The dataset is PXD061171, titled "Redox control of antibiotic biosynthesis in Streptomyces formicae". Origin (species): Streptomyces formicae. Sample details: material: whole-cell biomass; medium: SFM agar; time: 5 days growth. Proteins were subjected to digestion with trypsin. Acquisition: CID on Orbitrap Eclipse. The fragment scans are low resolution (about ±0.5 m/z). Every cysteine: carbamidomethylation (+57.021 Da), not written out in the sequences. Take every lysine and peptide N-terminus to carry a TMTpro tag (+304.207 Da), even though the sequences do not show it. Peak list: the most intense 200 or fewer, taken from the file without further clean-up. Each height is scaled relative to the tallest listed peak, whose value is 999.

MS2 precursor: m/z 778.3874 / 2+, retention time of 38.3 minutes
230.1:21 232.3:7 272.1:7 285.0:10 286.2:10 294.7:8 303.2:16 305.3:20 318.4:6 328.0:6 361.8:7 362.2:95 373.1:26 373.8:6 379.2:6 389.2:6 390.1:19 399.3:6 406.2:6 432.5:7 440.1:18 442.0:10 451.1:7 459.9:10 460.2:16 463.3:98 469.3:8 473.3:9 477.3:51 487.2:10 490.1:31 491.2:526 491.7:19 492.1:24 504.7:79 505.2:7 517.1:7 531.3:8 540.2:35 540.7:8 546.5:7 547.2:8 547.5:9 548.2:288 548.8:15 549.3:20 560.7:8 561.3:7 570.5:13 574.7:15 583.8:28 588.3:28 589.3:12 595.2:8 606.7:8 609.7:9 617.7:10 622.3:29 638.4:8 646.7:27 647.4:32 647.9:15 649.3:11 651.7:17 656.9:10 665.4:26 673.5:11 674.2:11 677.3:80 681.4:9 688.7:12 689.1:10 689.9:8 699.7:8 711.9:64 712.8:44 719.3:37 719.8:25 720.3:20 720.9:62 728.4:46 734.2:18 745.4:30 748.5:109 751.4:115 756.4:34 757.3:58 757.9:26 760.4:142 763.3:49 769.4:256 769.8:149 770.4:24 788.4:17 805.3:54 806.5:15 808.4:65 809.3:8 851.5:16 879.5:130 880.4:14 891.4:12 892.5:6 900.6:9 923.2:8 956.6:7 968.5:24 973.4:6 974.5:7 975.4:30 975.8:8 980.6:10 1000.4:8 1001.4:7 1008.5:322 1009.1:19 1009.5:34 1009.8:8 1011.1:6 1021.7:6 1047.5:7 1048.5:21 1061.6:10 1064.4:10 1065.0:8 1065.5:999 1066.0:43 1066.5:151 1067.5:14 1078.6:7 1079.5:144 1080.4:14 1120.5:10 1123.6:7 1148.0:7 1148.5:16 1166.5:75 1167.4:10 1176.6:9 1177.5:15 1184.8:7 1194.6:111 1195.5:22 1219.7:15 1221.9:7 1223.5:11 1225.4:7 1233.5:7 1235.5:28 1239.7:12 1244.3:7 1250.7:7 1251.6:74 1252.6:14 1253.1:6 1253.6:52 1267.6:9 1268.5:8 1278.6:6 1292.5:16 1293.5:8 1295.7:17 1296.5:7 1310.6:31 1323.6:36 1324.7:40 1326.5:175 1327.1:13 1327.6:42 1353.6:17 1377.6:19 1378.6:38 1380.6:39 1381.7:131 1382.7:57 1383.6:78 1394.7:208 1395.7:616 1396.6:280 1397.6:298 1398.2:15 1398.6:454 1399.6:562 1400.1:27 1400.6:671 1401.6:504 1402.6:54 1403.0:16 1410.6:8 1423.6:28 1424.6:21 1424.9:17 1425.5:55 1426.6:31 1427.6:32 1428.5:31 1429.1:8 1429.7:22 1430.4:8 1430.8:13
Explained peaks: b1 = 362.2, y4-NH3 = 373.1, a2 = 463.3, y5 = 477.3, b2 = 491.2, y6 = 548.2, b3 = 588.3, b3 M+1 = 589.3, y7 = 677.3, b4 = 751.4, precursor-H2O^2 = 769.4, y8 = 805.3, y8 M+1 = 806.5, b5 = 879.5, b5 M+1 = 880.4, y9 = 968.5, b6 = 1008.5, y10-NH3 = 1048.5, y10 = 1065.5, b7 = 1079.5, b7 M+1 = 1080.4, b8 = 1166.5, b8 M+1 = 1167.4, y11 = 1194.6, y11 M+1 = 1195.5, b9-H2O = 1235.5, b9 = 1253.6, b10 = 1310.6, b11 = 1381.7, b11 M+1 = 1382.7
Best hit: GEPYQEASSGAR (99%)
Elemental formula: C59[13C]7H103N17[15N]2O24; Intensity explained: 35%; Bond coverage: 11 of 11; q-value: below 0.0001; Protein's organism: Streptomyces formicae